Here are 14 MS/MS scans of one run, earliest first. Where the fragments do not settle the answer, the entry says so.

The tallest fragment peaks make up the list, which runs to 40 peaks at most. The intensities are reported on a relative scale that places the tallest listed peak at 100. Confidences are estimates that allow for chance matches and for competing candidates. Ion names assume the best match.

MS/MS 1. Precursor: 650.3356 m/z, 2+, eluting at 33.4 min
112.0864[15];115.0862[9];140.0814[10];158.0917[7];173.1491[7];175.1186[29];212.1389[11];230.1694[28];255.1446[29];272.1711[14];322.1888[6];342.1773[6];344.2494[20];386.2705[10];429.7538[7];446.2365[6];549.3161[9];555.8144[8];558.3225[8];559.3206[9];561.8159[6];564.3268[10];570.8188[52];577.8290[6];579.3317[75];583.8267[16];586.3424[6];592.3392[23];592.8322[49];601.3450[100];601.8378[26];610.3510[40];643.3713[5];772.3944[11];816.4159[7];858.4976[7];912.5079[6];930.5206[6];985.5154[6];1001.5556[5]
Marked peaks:
* 175.1186 = y1
* 272.1711 = y2
* 446.2365 = y4
* 559.3206 = y5
* 386.2705 = b1
* 158.0917 = y1-NH3
* 255.1446 = y2-NH3
* 342.1773 = y3-NH3
* 816.4159 = y8-H3PO4
* 643.3713 = b4-H3PO4
* 322.1888 = b4-H3PO4^2
* 930.5206 = b7-H3PO4
* 601.3450 = parent-H3PO4^2
* 112.0864 = imm(R-NH3)
* 230.1694 = tag ion
Peptide call: [+229.1629]-RSTS[+79.9663]LSSPR
Certainty: 0.55
Other contenders: [+229.1629]-RS[+79.9663]TSLSSPR, probability 0.30; [+229.1629]-RST[+79.9663]SLSSPR, probability 0.10
Localization is not certain.
Organism: Homo sapiens

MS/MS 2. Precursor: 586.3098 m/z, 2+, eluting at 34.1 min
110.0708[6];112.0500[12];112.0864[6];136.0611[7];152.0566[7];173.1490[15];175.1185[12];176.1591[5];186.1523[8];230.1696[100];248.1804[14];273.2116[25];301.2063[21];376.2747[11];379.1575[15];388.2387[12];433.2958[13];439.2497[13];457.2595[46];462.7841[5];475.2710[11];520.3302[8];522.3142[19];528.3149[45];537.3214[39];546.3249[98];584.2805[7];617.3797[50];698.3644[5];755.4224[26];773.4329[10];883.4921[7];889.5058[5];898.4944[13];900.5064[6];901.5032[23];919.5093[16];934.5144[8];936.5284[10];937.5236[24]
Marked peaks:
* 376.2747 = y1
* 433.2958 = y2
* 520.3302 = y3
* 617.3797 = y4
* 301.2063 = b1
* 388.2387 = b2
* 773.4329 = y6-H3PO4
* 457.2595 = b3-H3PO4
* 698.3644 = b6-H3PO4
* 273.2116 = a1
* 537.3214 = parent-H3PO4^2
* 230.1696 = tag ion
Peptide call: [+229.1629]-ASS[+79.9663]PSGK[+229.1629]
Certainty: 0.99
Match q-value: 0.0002 | Organism: Homo sapiens

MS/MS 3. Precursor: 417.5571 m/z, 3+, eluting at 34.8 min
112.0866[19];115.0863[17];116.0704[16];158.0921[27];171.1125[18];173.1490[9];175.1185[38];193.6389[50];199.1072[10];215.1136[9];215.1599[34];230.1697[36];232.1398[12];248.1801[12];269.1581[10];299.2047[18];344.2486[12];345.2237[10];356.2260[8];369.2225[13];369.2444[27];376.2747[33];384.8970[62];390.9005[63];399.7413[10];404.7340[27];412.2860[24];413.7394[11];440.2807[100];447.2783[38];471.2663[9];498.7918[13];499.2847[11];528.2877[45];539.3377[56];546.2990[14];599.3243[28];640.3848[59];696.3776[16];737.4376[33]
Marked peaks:
* 175.1185 = y1
* 232.1398 = y2
* 345.2237 = y3
* 193.6389 = b1^2
* 158.0921 = y1-NH3
* 215.1136 = y2-NH3
* 471.2663 = y5-H3PO4
* 528.2877 = y6-H3PO4
* 599.3243 = y7-H3PO4
* 696.3776 = y8-H3PO4
* 440.2807 = b2-NH3
* 404.7340 = b7-H3PO4^2
* 384.8970 = parent-H3PO4^3
* 171.1125 = internal LG
* 112.0866 = imm(R-NH3)
* 230.1697 = tag ion
Peptide call: [+229.1629]-RAPAGGS[+79.9663]LGR
Certainty: 0.99
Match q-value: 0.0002 | Organism: Homo sapiens

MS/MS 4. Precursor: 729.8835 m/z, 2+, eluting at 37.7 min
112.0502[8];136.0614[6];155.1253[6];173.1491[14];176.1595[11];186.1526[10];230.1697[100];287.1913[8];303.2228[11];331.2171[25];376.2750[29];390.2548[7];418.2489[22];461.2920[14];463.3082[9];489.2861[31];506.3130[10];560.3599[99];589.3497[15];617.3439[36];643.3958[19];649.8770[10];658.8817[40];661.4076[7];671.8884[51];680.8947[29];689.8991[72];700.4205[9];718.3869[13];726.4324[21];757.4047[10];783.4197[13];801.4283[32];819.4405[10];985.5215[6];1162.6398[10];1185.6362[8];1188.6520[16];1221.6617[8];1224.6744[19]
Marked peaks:
* 376.2750 = y1
* 463.3082 = y2
* 560.3599 = y3
* 331.2171 = b1
* 418.2489 = b2
* 489.2861 = b3
* 617.3439 = b4
* 718.3869 = b5
* 643.3958 = y4-H3PO4
* 801.4283 = b6-H3PO4
* 985.5215 = b8-H3PO4
* 303.2228 = a1
* 390.2548 = a2
* 461.2920 = a3
* 589.3497 = a4
* 680.8947 = parent-H3PO4^2
* 230.1697 = tag ion
Peptide call: [+229.1629]-TSAQTT[+79.9663]PSK[+229.1629]
Certainty: 0.95
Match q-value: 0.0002 | Organism: Homo sapiens

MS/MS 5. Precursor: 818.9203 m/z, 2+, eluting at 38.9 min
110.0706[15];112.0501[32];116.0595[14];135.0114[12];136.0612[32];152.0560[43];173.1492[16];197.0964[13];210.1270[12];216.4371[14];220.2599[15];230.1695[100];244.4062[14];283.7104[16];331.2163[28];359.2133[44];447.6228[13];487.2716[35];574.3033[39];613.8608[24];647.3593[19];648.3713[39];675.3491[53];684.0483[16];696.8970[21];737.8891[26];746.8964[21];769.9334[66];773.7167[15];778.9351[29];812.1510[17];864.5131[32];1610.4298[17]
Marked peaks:
* 359.2133 = b1
* 487.2716 = b2
* 574.3033 = b3
* 675.3491 = b4
* 613.8608 = b7^2
* 864.5131 = y6-H3PO4
* 648.3713 = b8-H3PO4^2
* 696.8970 = b9-H3PO4^2
* 331.2163 = a1
* 647.3593 = a4
* 769.9334 = parent-H3PO4^2
* 230.1695 = tag ion
Peptide call: [+229.1629]-EQSTPPK[+229.1629]S[+79.9663]PQ
Certainty: 0.99
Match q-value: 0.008 | Organism: Homo sapiens

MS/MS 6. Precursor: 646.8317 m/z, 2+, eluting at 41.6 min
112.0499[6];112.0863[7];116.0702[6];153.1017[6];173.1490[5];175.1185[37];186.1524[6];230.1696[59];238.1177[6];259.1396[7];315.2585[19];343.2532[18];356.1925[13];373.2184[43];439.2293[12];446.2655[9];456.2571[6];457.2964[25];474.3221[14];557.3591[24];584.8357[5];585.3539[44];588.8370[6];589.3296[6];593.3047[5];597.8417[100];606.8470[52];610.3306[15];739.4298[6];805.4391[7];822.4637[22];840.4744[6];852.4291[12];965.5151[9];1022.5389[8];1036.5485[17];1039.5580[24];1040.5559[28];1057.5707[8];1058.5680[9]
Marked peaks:
* 175.1185 = y1
* 373.2184 = y3
* 343.2532 = b1
* 457.2964 = b2
* 585.3539 = b3
* 739.4298 = b5
* 259.1396 = y2-NH3
* 356.1925 = y3-NH3
* 456.2571 = y4-H3PO4
* 610.3306 = y6-H3PO4
* 852.4291 = y8-H3PO4
* 822.4637 = b6-H3PO4
* 315.2585 = a1
* 557.3591 = a3
* 597.8417 = parent-H3PO4^2
* 112.0863 = imm(R-NH3)
* 230.1696 = tag ion
Peptide call: [+229.1629]-LNQPGT[+79.9663]PTR
Certainty: 0.99
Organism: Homo sapiens

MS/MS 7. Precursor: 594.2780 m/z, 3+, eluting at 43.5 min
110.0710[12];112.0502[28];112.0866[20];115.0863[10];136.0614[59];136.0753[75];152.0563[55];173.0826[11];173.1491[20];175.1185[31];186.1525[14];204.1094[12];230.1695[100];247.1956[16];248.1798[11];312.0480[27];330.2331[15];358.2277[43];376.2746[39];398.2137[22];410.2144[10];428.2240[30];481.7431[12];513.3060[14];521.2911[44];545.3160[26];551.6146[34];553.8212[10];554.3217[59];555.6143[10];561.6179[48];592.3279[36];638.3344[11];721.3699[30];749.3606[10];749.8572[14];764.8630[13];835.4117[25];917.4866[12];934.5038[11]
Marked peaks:
* 175.1185 = y1
* 358.2277 = b1
* 521.2911 = b2
* 592.3279 = b3
* 721.3699 = b4
* 835.4117 = b5
* 428.2240 = y4-H3PO4
* 481.7431 = y8-H3PO4^2
* 330.2331 = a1
* 561.6179 = parent-H3PO4^3
* 112.0866 = imm(R-NH3)
* 136.0753 = imm(Y)
* 230.1695 = tag ion
Peptide call: [+229.1629]-QYAENYTRPSS[+79.9663]R
Certainty: 0.55
Other contenders: [+229.1629]-QYAENYTRPS[+79.9663]SR, probability 0.40
Localization is not certain.
Organism: Homo sapiens

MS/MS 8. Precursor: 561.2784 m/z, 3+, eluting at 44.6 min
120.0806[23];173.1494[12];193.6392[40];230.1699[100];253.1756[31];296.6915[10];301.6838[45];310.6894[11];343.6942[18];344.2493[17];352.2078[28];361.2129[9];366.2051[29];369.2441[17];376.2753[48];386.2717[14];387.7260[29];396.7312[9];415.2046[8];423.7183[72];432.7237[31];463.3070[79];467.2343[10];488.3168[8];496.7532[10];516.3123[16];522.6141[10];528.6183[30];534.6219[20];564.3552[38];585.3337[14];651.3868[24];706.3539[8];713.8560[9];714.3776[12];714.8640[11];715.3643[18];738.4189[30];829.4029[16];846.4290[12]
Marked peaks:
* 376.2753 = y1
* 463.3070 = y2
* 564.3552 = y3
* 651.3868 = y4
* 738.4189 = y5
* 386.2717 = b1
* 193.6392 = b1^2
* 516.3123 = b2-NH3
* 301.6838 = b3-H3PO4^2
* 366.2051 = b4-H3PO4^2
* 846.4290 = b5-H3PO4
* 423.7183 = b5-H3PO4^2
* 467.2343 = b6-H3PO4^2
* 528.6183 = parent-H3PO4^3
* 120.0806 = imm(F)
* 230.1699 = tag ion
Peptide call: [+229.1629]-RFS[+79.9663]EDSSTSK[+229.1629]
Certainty: 0.99
Organism: Homo sapiens

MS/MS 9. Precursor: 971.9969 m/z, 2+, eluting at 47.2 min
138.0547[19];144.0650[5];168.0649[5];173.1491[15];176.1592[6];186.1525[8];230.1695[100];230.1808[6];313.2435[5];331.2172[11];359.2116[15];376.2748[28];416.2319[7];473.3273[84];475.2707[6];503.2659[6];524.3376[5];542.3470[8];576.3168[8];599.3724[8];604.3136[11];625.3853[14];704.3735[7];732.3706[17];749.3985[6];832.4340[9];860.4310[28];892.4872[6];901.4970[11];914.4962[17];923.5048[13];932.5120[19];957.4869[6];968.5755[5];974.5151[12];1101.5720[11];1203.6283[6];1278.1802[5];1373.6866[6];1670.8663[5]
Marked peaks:
* 376.2748 = y1
* 473.3273 = y2
* 359.2116 = b1
* 416.2319 = b2
* 503.2659 = b3
* 604.3136 = b4
* 732.3706 = b5
* 860.4310 = b6
* 1101.5720 = b8
* 542.3470 = y3-H3PO4
* 331.2172 = a1
* 475.2707 = a3
* 576.3168 = a4
* 704.3735 = a5
* 832.4340 = a6
* 230.1695 = tag ion
Peptide call: [+229.1629]-EGSTQQLQTTS[+79.9663]PK[+229.1629]
Certainty: 0.90
Organism: Homo sapiens

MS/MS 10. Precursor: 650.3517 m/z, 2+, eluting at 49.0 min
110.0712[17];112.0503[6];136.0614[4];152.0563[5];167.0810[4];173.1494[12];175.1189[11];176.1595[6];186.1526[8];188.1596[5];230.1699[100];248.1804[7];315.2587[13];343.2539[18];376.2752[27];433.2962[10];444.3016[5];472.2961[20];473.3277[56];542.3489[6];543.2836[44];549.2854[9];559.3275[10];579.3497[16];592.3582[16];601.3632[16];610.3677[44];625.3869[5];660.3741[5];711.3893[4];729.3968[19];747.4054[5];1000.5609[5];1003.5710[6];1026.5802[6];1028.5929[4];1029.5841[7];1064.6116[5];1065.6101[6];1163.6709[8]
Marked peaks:
* 376.2752 = y1
* 473.3277 = y2
* 343.2539 = b1
* 472.2961 = b2
* 559.3275 = b3
* 660.3741 = b4
* 542.3489 = y3-H3PO4
* 729.3968 = b5-H3PO4
* 315.2587 = a1
* 444.3016 = a2
* 601.3632 = parent-H3PO4^2
* 230.1699 = tag ion
Peptide call: [+229.1629]-LESTS[+79.9663]PK[+229.1629]
Certainty: 0.90
Other contenders: [+229.1629]-IESTS[+79.9663]PK[+229.1629], probability 0.10
Mass alone cannot separate the I and L versions.
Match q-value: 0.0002

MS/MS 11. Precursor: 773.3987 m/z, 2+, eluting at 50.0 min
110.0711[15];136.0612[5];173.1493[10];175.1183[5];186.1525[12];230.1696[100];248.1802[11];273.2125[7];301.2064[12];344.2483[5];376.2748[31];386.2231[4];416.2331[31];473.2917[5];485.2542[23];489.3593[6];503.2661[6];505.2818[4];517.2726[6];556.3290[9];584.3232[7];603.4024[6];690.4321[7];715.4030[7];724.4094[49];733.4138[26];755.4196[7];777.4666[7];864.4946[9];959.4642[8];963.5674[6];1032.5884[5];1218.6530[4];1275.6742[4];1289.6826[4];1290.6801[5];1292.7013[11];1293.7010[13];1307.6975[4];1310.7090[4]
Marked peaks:
* 376.2748 = y1
* 489.3593 = y2
* 603.4024 = y3
* 690.4321 = y4
* 777.4666 = y5
* 864.4946 = y6
* 963.5674 = y7
* 301.2064 = b1
* 416.2331 = b2
* 1032.5884 = y8-H3PO4
* 485.2542 = b3-H3PO4
* 584.3232 = b4-H3PO4
* 959.4642 = b8-H3PO4
* 273.2125 = a1
* 724.4094 = parent-H3PO4^2
* 230.1696 = tag ion
Peptide call: [+229.1629]-ADS[+79.9663]VSSSNIK[+229.1629]
Certainty: 0.98
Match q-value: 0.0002 | Organism: Homo sapiens

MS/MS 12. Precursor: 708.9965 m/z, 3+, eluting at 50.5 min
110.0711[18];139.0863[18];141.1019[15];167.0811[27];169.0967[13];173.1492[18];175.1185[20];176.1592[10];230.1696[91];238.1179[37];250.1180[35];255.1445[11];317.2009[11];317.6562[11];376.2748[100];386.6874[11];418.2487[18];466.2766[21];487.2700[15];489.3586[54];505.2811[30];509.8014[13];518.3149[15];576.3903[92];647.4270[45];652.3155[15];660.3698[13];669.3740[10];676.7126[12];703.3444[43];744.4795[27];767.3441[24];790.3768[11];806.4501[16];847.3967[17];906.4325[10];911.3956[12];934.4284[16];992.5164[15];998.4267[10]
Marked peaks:
* 376.2748 = y1
* 489.3586 = y2
* 576.3903 = y3
* 647.4270 = y4
* 744.4795 = y5
* 317.2009 = b1
* 418.2487 = b2
* 505.2811 = b3
* 652.3155 = b4
* 767.3441 = b5
* 911.3956 = b7
* 998.4267 = b8
* 487.2700 = b3-H2O
* 703.3444 = b5-CH4SO
* 790.3768 = b6-CH4SO
* 847.3967 = b7-CH4SO
* 934.4284 = b8-CH4SO
* 141.1019 = internal PA-CO
* 169.0967 = internal PA
* 230.1696 = tag ion
Peptide call: [+229.1629]-STSM[+15.9949]DSGSSES[+79.9663]PASLK[+229.1629]
Certainty: 0.80
Other contenders: [+229.1629]-STSM[+15.9949]DSGSS[+79.9663]ESPASLK[+229.1629], probability 0.15
Localization is not certain.
Organism: Homo sapiens

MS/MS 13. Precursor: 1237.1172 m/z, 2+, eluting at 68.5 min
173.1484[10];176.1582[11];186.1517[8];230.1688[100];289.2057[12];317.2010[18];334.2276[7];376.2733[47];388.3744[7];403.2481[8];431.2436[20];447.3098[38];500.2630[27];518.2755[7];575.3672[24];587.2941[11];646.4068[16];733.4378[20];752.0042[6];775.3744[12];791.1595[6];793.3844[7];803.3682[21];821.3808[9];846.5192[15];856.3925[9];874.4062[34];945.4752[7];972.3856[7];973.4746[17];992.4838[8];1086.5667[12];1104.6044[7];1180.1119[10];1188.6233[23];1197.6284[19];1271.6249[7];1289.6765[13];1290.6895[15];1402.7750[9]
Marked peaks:
* 376.2733 = y1
* 447.3098 = y2
* 575.3672 = y3
* 646.4068 = y4
* 733.4378 = y5
* 846.5192 = y6
* 1104.6044 = y8
* 1289.6765 = y10
* 1402.7750 = y11
* 317.2010 = b1
* 431.2436 = b2
* 518.2755 = b3
* 972.3856 = b7
* 500.2630 = b3-H2O
* 587.2941 = b4-H3PO4
* 803.3682 = b6-H3PO4
* 874.4062 = b7-H3PO4
* 973.4746 = b8-H3PO4
* 1086.5667 = b9-H3PO4
* 1271.6249 = b11-H3PO4
* 289.2057 = a1
* 403.2481 = a2
* 230.1688 = tag ion
* 1290.6895 = y10 isotope
Peptide call: [+229.1629]-SNSS[+79.9663]SEAVLGQEELSAQAK[+229.1629]
Certainty: 0.60
Other contenders: [+229.1629]-SNSSS[+79.9663]EAVLGQEELSAQAK[+229.1629], probability 0.30; [+229.1629]-SNS[+79.9663]SSEAVLGQEELSAQAK[+229.1629], probability 0.10
Localization is not certain.
Organism: Homo sapiens

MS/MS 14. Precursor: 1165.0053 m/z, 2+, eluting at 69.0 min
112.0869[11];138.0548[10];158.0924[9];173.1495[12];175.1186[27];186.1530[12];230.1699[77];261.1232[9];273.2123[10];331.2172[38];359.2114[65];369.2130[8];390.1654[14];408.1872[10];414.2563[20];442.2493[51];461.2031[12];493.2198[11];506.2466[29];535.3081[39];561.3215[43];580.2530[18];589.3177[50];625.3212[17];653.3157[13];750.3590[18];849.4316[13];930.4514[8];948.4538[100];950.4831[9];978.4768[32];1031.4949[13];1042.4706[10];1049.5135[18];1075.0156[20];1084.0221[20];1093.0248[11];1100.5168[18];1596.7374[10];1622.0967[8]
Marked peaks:
* 175.1186 = y1
* 493.2198 = y4
* 580.2530 = y5
* 948.4538 = y9
* 359.2114 = b1
* 506.2466 = b2
* 653.3157 = b3
* 1042.4706 = b6
* 158.0924 = y1-NH3
* 930.4514 = y9-H2O
* 1031.4949 = y10-H3PO4
* 442.2493 = b2-CH4SO
* 589.3177 = b3-CH4SO
* 849.4316 = b5-CH4SO
* 978.4768 = b6-CH4SO
* 1049.5135 = b7-CH4SO
* 331.2172 = a1
* 625.3212 = a3
* 261.1232 = internal PY
* 369.2130 = internal PTGI
* 390.1654 = internal PYE
* 408.1872 = internal FPY
* 461.2031 = internal PYEA
* 112.0869 = imm(R-NH3)
* 230.1699 = tag ion
Peptide call: [+229.1629]-EM[+15.9949]FPYEAST[+79.9663]PTGISASC[+57.0215]R
Certainty: 0.55
Other contenders: [+229.1629]-EM[+15.9949]FPYEAS[+79.9663]TPTGISASC[+57.0215]R, probability 0.40
Localization is not certain.
Organism: Homo sapiens

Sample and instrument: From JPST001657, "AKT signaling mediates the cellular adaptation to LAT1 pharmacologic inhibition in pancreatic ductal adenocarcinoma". Taxonomy: Homo sapiens. Cell lysates digested, labelled with tandem mass tags, phosphopeptides enriched by immobilized metal affinity chromatography (stepwise elution fractions); LC-MS/MS on a Q Exactive with MS2-based TMT quantitation. The protease used was trypsin. The mass spectrometer used for acquisition was Q Exactive.